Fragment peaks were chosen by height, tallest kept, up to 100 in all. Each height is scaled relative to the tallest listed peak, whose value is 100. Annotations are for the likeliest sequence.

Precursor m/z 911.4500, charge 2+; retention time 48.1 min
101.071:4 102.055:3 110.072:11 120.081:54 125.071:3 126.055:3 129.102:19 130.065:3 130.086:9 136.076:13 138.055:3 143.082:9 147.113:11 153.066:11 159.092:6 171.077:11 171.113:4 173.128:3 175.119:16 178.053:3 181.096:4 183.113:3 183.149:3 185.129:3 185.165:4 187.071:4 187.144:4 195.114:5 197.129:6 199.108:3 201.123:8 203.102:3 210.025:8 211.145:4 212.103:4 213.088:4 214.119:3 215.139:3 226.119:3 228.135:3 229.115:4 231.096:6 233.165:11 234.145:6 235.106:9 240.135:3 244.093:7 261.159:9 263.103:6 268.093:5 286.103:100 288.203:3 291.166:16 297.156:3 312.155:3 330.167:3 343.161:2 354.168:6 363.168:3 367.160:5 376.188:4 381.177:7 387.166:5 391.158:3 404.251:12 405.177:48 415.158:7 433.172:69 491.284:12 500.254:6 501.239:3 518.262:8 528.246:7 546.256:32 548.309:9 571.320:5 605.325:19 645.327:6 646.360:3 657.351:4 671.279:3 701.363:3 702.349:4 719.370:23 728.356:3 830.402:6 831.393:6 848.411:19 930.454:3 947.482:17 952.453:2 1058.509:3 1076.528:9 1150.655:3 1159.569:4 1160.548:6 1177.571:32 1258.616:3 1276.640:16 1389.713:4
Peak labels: 147.11 y1 +K | 234.15 y2 +S | 291.17 y3 +G | 404.25 y4 +L | 491.28 y5 +S | 548.31 y6 +G | 605.33 y7 +G | 719.37 y8 +N | 848.41 y9 +E | 947.48 y10 +V | 1076.53 y11 +E | 1177.57 y12 +T | 1276.64 y13 +V | 1389.71 y14 +L | 171.08 b2 +[+42.0106]-GA | 286.10 b3 +D | 433.17 b4 +F | 546.26 b5 +L | 645.33 b6 +V | 129.10 y1-H2O | 130.09 y1-NH3 | 701.36 y8-H2O | 702.35 y8-NH3 | 830.40 y9-H2O | 930.45 y10-NH3 | 1058.51 y11-H2O | 1159.57 y12-H2O | 1160.55 y12-NH3 | 153.07 b2-H2O | 268.09 b3-H2O | 415.16 b4-H2O | 528.25 b5-H2O | 728.36 b7-H2O | 143.08 a2 | 405.18 a4 | 518.26 a5 | 171.11 internal LG | 173.13 internal VT-CO | 183.11 internal VT-H2O | 187.07 internal AD | 201.12 internal VT | 203.10 internal TE-CO | 213.09 internal TE-H2O | 231.10 internal TE | 233.17 internal FL-CO | 235.11 internal DF-CO | 244.09 internal EN | 261.16 internal FL | 263.10 internal DF | 312.16 internal VTE-H2O | 330.17 internal VTE | 343.16 internal VEN | 376.19 internal DFL | 102.06 Imm-E | 120.08 Imm-F
Match: [+42.0106]-GADFLVTEVENGGSLGSK
Reliability: 99%
Precursor mass error: +3.4 ppm
Bonds covered: 16 of 17
Order not fixed by the main ion series: G1-A2

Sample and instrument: Biological source: Homo sapiens. The proteins underwent trypsin digestion. The experiment used HCD for fragmentation.